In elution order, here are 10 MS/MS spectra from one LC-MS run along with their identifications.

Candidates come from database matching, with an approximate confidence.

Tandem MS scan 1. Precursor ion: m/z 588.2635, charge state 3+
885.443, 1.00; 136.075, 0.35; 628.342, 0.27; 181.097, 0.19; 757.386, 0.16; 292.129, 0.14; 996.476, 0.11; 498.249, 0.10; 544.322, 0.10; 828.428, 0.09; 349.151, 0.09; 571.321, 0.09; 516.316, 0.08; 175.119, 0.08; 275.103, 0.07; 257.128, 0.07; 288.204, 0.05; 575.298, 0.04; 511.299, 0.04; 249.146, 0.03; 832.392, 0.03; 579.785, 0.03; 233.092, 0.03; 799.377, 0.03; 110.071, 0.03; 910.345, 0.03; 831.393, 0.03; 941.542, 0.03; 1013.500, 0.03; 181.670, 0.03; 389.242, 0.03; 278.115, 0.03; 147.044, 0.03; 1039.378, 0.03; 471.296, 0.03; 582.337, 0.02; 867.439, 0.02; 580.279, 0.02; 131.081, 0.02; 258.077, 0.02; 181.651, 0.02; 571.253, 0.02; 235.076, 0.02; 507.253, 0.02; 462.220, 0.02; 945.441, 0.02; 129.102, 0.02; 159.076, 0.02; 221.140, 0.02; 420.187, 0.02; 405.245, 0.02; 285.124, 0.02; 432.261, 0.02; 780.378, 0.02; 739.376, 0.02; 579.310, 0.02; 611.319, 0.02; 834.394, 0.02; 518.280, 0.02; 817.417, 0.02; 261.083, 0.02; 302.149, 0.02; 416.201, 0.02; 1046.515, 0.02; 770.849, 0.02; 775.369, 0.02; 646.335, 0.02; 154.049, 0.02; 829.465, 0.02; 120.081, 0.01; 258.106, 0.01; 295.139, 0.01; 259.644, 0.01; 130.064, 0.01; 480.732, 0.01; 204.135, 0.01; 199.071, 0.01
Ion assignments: 175.119 (y1 +R), 518.280 (y4 +PM[+15.9949]V), 259.644 (y4++), 575.298 (y5 +G), 646.335 (y6 +A), 775.369 (y7 +E), 159.076 (b2 +TG), 511.299 (y5-CH4SO), 582.337 (y6-CH4SO), 945.441 (y9-CH4SO), 131.081 (a2), 110.071 (imm. H)
Assignment: TGDEIHTSM[+15.9949]EAGPM[+15.9949]VR
Estimated probability: 90%
PTMs: oxidation on M9 and oxidation on M14
Monoisotopic mass: 1761.7662 Da
Error: +1.4 ppm
Bonds covered: 6 of 15
Protein match: Malate synthase G (glcB, P9WK17)
Probably mixed in: YQGAEGPGELR, 2+, precursor 588.79. Ions: 288.204 (y2), 292.129 (b2), 349.151 (b3), 420.187 (b4), 571.321 (y5), 628.342 (y6), 757.386 (y7), 828.428 (y8), 885.443 (y9), 1013.500 (y10)

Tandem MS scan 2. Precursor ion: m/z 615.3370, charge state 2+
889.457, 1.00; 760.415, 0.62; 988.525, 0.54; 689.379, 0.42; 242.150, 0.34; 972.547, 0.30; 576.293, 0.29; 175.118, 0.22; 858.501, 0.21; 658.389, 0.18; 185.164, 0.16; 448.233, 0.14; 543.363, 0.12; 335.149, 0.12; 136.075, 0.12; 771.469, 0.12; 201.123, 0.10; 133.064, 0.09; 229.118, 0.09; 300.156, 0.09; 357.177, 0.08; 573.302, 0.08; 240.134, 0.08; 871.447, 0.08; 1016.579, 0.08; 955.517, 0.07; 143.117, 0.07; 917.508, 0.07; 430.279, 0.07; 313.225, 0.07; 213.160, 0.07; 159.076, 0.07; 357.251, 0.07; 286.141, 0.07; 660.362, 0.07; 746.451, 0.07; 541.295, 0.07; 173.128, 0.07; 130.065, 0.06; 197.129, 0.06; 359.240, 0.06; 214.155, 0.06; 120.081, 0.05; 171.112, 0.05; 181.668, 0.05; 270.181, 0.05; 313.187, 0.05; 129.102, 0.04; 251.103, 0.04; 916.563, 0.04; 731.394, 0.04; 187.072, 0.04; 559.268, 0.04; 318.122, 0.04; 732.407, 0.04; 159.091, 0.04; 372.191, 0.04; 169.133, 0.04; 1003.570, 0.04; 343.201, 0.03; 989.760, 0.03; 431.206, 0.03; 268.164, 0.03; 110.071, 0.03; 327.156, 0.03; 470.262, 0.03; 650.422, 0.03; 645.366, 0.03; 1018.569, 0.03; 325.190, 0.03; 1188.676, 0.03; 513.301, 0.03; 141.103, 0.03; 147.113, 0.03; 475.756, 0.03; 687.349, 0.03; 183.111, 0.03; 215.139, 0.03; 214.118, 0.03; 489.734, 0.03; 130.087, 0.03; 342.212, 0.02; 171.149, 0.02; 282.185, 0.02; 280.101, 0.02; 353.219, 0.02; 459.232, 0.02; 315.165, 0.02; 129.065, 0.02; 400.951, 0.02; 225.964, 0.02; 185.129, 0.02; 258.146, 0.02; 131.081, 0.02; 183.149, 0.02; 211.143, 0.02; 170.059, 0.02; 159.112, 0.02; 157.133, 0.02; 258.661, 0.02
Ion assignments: 175.118 (y1 +R), 335.149 (y2 +C[+57.0215]), 448.233 (y3 +L), 576.293 (y4 +Q), 689.379 (y5 +I), 760.415 (y6 +A), 889.457 (y7 +E), 988.525 (y8 +V), 129.065 (b2 +AG), 242.150 (b3 +I), 470.262 (b5 +VE), 541.295 (b6 +A), 318.122 (y2-NH3), 431.206 (y3-NH3), 559.268 (y4-NH3), 871.447 (y7-H2O), 214.155 (a3), 513.301 (a6), 143.117 (int. GI-CO), 157.133 (int. AI-CO), 171.112 (int. GI), 185.129 (int. AI), 185.164 (int. IV-CO), 201.123 (int. VE-CO), 213.160 (int. IV), 229.118 (int. VE), 270.181 (int. GIV), 300.156 (int. VEA), 313.187 (int. AIQ)
Assignment: AGIVEAIQLC[+57.0215]R
Estimated probability: 99%
PTMs: carbamidomethylation on C10
Monoisotopic mass: 1228.6598 Da
Error: -0.3 ppm
Bonds covered: 9 of 10
Protein match: KANL3/Tex30 alpha/beta hydrolase-like domain-containing protein (Rv0421c, P96267)

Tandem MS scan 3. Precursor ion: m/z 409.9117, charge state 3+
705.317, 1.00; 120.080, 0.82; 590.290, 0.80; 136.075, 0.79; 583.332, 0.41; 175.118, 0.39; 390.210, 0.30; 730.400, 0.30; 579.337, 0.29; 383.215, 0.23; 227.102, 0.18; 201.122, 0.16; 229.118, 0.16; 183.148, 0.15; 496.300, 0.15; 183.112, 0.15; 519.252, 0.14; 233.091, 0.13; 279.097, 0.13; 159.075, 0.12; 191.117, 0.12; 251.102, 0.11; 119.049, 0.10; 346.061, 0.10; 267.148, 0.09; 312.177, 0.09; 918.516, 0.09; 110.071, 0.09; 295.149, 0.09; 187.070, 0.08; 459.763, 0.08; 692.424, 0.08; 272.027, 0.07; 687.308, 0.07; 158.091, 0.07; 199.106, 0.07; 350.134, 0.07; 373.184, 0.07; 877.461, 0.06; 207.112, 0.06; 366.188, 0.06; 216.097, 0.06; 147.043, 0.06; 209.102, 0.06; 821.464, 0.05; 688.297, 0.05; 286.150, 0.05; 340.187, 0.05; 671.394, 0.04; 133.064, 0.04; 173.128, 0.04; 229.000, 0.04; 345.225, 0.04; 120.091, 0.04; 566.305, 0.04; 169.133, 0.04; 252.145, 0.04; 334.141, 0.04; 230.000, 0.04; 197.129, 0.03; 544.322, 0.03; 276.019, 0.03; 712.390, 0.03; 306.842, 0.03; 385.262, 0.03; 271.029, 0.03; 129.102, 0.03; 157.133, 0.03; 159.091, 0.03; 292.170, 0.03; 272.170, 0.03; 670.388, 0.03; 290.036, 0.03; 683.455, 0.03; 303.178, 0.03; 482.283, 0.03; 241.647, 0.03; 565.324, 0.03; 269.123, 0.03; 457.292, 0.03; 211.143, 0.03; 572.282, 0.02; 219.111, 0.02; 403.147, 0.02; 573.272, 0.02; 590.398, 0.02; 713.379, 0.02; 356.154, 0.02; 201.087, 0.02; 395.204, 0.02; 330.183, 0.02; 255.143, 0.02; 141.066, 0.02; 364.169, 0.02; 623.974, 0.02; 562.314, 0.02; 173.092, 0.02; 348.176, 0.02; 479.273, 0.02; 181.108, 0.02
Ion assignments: 175.118 (y1 +R), 345.225 (y3 +GL), 482.283 (y4 +H), 241.647 (y4++), 579.337 (y5 +P), 692.424 (y6 +L), 821.464 (y7 +E), 918.516 (y8 +P), 459.763 (y8++), 306.842 (y8+++), 197.129 (b2 +VP), 158.091 (y1-NH3), 562.314 (y5-NH3), 169.133 (a2), 110.071 (imm. H)
Assignment: VPLPELPHGLR
Estimated probability: 90%
PTMs: none
Monoisotopic mass: 1226.7135 Da
Error: -0.2 ppm
Bonds covered: 8 of 10
Protein match: Uncharacterized protein (Rv3243c, O05888)
Probably mixed in: YDAFFSLAHR, 3+, precursor 409.54. Ions: 279.097 (b2), 312.177 (y2), 350.134 (b3), 383.215 (y3), 496.300 (y4), 583.332 (y5), 730.400 (y6)

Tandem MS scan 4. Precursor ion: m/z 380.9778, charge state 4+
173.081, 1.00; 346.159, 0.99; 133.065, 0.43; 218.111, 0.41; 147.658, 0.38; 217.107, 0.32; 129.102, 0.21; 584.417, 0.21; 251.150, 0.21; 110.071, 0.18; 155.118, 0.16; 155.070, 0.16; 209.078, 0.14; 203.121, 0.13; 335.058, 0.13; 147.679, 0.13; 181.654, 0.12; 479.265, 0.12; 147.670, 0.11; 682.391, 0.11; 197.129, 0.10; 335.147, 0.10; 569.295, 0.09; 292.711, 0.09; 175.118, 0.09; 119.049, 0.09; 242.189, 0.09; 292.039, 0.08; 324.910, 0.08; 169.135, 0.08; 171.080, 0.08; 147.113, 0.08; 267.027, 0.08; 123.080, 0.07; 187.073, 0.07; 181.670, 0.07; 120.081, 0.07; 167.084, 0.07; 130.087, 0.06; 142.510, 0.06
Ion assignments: 147.113 (y1 +K), 584.417 (y5), 292.711 (y5++), 251.150 (b2 +IH), 479.265 (b4 +LD), 129.102 (y1-H2O), 130.087 (y1-NH3), 110.071 (imm. H)
Assignment: IHLDEVVMPVLKK
Estimated probability: 90%
PTMs: none
Monoisotopic mass: 1519.8796 Da
Error: +1.6 ppm
Bonds covered: 4 of 12
Protein match: Putative acyl-[acyl-carrier-protein] desaturase DesA1 (desA1, P9WNZ7)

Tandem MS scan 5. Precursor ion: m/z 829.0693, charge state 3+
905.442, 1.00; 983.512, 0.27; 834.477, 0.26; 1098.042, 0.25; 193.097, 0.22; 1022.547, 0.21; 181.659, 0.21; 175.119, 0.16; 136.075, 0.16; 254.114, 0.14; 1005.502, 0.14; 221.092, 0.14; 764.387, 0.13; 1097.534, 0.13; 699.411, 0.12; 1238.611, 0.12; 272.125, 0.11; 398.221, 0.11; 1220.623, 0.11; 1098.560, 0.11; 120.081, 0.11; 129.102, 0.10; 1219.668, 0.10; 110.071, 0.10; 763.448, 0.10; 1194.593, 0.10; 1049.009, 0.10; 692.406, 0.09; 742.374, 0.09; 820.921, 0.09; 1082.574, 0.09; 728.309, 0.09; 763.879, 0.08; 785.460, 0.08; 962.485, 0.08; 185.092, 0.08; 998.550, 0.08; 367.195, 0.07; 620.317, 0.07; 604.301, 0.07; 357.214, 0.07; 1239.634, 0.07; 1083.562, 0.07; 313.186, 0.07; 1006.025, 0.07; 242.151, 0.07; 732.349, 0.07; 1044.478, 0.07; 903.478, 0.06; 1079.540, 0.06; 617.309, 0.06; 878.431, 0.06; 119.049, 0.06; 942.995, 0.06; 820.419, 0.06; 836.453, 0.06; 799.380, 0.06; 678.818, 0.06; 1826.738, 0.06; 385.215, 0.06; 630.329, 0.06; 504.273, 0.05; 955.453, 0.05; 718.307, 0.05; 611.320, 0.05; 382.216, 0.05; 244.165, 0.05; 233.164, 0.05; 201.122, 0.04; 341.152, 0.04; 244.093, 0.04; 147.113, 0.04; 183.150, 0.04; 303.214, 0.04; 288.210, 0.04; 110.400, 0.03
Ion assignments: 175.119 (y1 +R), 611.320 (y5), 742.374 (y6 +M), 983.512 (y9 +GAL), 1082.574 (y10 +V), 763.879 (y14++), 905.442 (y17++ +PAD), 1005.502 (y19++ +SI), 1049.009 (y20++ +S), 1097.534 (y21++ +P), 221.092 (b2 +GY), 193.097 (a2), 242.151 (int. GAL), 244.093 (int. ADG), 254.114 (int. PSS-H2O), 272.125 (int. PSS), 110.071 (imm. H), 136.075 (imm. Y), 764.387 (y14++ iso1), 1098.042 (y21++ iso1)
Assignment: GYAPSSIPADGSYHVGALMHDALR
Estimated probability: 90%
PTMs: none
Monoisotopic mass: 2484.1856 Da
Error: +0.2 ppm
Bonds covered: 11 of 23
Protein match: Probable epoxide hydrolase EphC (Epoxide hydratase) (ephC, O06576)

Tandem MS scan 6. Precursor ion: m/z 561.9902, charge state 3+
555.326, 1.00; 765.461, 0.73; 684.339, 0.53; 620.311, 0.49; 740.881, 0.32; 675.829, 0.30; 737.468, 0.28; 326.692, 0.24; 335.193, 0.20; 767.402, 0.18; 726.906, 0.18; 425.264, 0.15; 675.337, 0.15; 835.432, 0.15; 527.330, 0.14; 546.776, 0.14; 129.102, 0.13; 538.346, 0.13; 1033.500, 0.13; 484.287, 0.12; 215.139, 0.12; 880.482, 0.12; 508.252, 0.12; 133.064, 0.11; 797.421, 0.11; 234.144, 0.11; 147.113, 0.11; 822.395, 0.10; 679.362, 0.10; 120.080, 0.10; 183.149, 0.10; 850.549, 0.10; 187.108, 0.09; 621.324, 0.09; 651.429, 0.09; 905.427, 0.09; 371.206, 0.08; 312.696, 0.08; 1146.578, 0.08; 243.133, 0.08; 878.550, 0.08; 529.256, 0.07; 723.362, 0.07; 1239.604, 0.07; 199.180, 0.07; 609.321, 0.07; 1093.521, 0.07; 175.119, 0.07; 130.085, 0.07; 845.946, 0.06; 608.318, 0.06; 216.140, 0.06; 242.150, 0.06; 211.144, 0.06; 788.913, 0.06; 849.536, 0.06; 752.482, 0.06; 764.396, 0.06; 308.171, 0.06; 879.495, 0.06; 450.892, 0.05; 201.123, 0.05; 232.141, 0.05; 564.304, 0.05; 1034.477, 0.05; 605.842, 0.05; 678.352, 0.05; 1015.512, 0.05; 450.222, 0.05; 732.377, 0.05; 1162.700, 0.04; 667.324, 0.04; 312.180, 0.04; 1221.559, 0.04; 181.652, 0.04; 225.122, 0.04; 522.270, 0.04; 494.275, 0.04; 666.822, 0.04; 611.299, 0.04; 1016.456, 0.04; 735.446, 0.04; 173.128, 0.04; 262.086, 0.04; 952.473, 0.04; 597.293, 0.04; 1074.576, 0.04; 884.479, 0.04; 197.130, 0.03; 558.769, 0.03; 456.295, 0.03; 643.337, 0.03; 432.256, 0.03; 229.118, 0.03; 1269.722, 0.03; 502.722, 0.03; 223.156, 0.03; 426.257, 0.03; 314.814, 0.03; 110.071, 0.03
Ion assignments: 175.119 (y1 +R), 312.180 (y2 +H), 425.264 (y3 +L), 538.346 (y4 +I), 651.429 (y5 +L), 752.482 (y6 +T), 849.536 (y7 +P), 1162.700 (y10 +IEA), 522.270 (b5), 764.396 (b7 +IE), 835.432 (b8 +A), 187.108 (a2), 494.275 (a5), 110.071 (imm. H)
Assignment: DVLGHIEAPTLILHR
Estimated probability: 90%
PTMs: none
Monoisotopic mass: 1682.9468 Da
Error: +1.2 ppm
Bonds covered: 9 of 14
Protein match: Bifunctional lipase/adenylate cyclase LipJ (lipJ, O07732)
Probably mixed in: VRDLAPLLQFNRPQFDTSK, 4+, precursor 562.06. Ions: 147.113 (y1), 234.144 (y2), 335.193 (y3), 371.206 (b3), 450.222 (y4), 484.287 (b4), 555.326 (b5), 597.293 (y5), 765.461 (b7), 878.550 (b8)

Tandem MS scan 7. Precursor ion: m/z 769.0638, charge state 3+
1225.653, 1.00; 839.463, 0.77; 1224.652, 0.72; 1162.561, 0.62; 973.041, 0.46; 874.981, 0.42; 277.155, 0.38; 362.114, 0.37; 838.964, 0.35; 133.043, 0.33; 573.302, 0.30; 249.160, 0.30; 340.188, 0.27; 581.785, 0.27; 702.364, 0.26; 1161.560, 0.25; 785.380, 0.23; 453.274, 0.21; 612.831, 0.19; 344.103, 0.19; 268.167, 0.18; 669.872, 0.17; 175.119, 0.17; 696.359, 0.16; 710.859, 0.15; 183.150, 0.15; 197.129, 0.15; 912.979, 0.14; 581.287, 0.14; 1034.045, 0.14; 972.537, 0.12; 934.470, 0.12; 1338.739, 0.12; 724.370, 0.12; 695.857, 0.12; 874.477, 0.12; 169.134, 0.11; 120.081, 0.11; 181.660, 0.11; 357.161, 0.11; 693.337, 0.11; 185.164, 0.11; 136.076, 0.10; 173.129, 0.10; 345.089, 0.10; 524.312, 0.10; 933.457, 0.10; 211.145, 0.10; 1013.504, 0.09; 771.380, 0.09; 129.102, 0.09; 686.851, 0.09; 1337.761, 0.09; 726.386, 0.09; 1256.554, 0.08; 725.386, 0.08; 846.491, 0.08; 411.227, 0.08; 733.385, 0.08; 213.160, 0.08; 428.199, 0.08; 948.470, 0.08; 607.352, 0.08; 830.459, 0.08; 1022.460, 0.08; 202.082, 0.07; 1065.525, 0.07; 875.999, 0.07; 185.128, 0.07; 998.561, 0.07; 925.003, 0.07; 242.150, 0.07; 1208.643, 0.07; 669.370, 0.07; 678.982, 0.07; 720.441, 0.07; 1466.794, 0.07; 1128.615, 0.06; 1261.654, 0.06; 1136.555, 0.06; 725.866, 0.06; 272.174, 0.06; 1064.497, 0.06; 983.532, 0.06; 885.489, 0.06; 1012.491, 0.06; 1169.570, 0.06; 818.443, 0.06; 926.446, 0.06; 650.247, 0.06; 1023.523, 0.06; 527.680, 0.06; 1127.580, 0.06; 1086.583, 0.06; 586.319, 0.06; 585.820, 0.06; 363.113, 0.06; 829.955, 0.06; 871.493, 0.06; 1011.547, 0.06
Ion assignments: 175.119 (y1 +R), 846.491 (y7), 983.532 (y8 +H), 1127.580 (y10 +SG), 1224.652 (y11 +P), 612.831 (y11++), 669.370 (y12++ +L), 1466.794 (y13 +E), 838.964 (y15++ +PI), 874.477 (y16++ +A), 972.537 (y18++ +PV), 202.082 (b2 +NS), 362.114 (b3 +C[+57.0215]), 1023.523 (y9-NH3), 725.386 (y13-NH3++), 829.955 (y15-H2O++), 830.459 (y15-NH3++), 344.103 (b3-H2O), 345.089 (b3-NH3), 1064.497 (b10-NH3), 1161.560 (b11-NH3), 268.167 (int. PVA), 340.188 (int. PIE), 357.161 (int. C[+57.0215]PV), 411.227 (int. APIE), 428.199 (int. C[+57.0215]PVA), 453.274 (int. PIEL), 133.043 (imm. C(cam)), 1225.653 (y11 iso1)
Assignment: NSC[+57.0215]PVAPIELPSGHTAWLVTR
Estimated probability: 99%
PTMs: carbamidomethylation on C3
Monoisotopic mass: 2304.1685 Da
Error: +0.5 ppm
Bonds covered: 11 of 20
Protein match: Putative cytochrome P450 141 (cyp141, P9WPL7)

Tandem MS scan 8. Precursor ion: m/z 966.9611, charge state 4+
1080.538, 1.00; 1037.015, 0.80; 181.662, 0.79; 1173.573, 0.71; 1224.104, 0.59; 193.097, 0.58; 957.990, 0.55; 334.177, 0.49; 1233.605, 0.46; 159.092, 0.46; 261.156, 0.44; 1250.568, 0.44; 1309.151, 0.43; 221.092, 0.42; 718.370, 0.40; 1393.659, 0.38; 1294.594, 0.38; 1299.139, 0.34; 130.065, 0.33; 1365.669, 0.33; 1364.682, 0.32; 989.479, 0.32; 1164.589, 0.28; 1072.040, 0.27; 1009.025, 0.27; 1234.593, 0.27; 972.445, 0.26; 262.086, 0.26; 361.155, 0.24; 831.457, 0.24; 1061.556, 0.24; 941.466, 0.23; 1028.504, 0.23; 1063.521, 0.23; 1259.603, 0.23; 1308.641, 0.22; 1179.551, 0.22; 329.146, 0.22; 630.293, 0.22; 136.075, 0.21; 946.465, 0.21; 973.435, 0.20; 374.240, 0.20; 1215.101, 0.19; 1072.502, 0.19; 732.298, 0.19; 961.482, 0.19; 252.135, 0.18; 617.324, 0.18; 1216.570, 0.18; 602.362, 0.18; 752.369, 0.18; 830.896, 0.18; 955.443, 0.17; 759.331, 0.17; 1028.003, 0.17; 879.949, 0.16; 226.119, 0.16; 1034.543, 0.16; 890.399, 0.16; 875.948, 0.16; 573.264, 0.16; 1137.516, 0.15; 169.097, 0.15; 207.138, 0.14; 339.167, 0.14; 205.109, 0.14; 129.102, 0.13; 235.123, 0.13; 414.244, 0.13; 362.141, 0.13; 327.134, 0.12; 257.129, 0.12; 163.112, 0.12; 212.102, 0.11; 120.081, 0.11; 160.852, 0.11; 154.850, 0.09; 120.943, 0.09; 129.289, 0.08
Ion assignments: 261.156 (y2 +NK), 374.240 (y3 +L), 617.324 (y5 +NE), 718.370 (y6 +T), 831.457 (y7 +I), 1061.556 (y9 +TE), 1364.682 (y12 +MTA), 879.949 (y16++), 957.990 (y18++ +GV), 1037.015 (y20++ +GT), 1080.538 (y21++ +S), 1173.573 (y22++ +W), 1224.104 (y23++ +T), 1259.603 (y24++ +A), 221.092 (b2 +GY), 334.177 (b3 +L), 890.399 (b8), 989.479 (b9 +V), 1250.568 (b11 +M[+15.9949]N), 129.102 (y1-H2O), 1028.003 (y20-H2O++), 1028.504 (y20-NH3++), 1072.040 (y21-NH3++), 1164.589 (y22-H2O++), 1215.101 (y23-H2O++), 1299.139 (y25-H2O++), 630.293 (b6-NH3), 759.331 (b7-NH3), 972.445 (b9-NH3), 1072.502 (b10-CH4SO), 1393.659 (b27-H2O++), 193.097 (a2), 961.482 (a9), 169.097 (int. PA), 212.102 (int. NP), 262.086 (int. M[+15.9949]N), 361.155 (int. NVM[+15.9949]), 136.075 (imm. Y), 159.092 (imm. W)
Assignment: GYLANQENVM[+15.9949]NPATWSGTGVVASHMTATEITNELNK
Estimated probability: 99%
PTMs: oxidation on M10
Monoisotopic mass: 3863.8095 Da
Error: +1.5 ppm
Bonds covered: 19 of 35
Protein match: ESAT-6-like protein EsxD (esxD, O05453)

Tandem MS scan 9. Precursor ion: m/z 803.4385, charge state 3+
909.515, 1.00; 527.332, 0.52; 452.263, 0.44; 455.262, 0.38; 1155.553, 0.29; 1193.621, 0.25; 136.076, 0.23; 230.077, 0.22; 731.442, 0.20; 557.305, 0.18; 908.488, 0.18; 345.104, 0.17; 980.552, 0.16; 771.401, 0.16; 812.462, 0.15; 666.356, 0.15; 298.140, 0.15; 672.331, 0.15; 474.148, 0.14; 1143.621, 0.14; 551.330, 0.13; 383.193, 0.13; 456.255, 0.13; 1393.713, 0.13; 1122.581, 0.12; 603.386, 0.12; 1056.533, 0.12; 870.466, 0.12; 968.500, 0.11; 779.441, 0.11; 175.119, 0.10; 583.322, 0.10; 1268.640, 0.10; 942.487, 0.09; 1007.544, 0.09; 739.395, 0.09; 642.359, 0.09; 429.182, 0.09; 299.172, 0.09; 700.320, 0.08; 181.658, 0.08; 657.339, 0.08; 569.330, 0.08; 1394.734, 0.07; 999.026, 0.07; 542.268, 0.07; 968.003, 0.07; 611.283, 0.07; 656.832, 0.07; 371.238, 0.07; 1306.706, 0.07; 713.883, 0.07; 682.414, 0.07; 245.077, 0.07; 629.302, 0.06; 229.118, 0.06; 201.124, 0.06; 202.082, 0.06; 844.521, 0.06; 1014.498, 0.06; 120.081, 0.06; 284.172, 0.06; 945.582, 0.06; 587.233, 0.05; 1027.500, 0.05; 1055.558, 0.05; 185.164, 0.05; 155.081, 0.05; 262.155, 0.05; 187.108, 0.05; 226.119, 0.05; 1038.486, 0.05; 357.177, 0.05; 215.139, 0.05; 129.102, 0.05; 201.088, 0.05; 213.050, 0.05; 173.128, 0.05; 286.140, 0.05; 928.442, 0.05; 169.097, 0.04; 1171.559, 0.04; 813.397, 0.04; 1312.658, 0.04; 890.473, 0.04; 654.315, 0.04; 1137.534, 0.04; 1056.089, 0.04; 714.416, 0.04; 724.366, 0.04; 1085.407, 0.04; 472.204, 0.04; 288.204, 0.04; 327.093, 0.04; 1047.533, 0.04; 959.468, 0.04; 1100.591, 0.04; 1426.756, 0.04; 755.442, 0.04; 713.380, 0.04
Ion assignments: 175.119 (y1 +R), 262.155 (y2 +S), 456.255 (y4 +PP), 557.305 (y5 +T), 672.331 (y6 +D), 771.401 (y7 +V), 870.466 (y8 +V), 942.487 (y16++), 999.026 (y17++ +L), 1055.558 (y18++ +L), 299.172 (b3 +LGQ), 1312.658 (b11), 656.832 (b11++), 713.380 (b12++ +L), 654.315 (y6-H2O), 968.500 (b17-NH3++), 657.339 (b11++ iso1)
Assignment: LGQLLSQDRWDLIVVDTPPSR
Estimated probability: 90%
PTMs: none
Monoisotopic mass: 2407.2860 Da
Error: +3.2 ppm
Bonds covered: 12 of 20
Protein match: ATPase BagB (bagB, I6Y498)
Probably mixed in: VEGAVLLDDQDIYAPGIDPVGVR, 3+, precursor 804.42. Ions: 229.118 (b2), 286.140 (b3), 357.177 (b4), 527.332 (y5), 569.330 (b6), 642.359 (y6), 682.414 (b7), 755.442 (y7), 812.462 (y8), 909.515 (y9), 980.552 (y10), 1143.621 (y11), 1155.553 (b11), 1268.640 (b12)

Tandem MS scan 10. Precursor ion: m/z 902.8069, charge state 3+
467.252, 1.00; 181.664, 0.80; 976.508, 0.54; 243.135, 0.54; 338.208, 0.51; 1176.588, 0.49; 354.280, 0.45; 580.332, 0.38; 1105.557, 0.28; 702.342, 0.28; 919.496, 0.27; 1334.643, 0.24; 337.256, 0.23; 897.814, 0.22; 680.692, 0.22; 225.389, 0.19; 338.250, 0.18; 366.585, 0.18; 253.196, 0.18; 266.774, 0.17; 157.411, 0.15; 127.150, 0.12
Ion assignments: 919.496 (y10), 976.508 (y11 +G), 1105.557 (y12 +E), 1176.588 (y13 +A), 1334.643 (y15 +SA), 338.208 (b3 +[-17.0265]-QLL), 467.252 (b4 +E), 580.332 (b5 +L), 243.135 (int. LE)
Assignment: [-17.0265]-QLLELYGAQIIFSAAEGGSNTAVATAK
Estimated probability: 90%
PTMs: cyclisation to pyroglutamate on the N-terminus
Monoisotopic mass: 2705.3912 Da
Error: +2.8 ppm
Bonds covered: 8 of 26
Protein match: O-phosphoserine sulfhydrylase (cysM, P9WP53)

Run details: Sample organism: Mycobacterium tuberculosis H37Rv. Digestion: trypsin. Data were collected on Orbitrap Eclipse.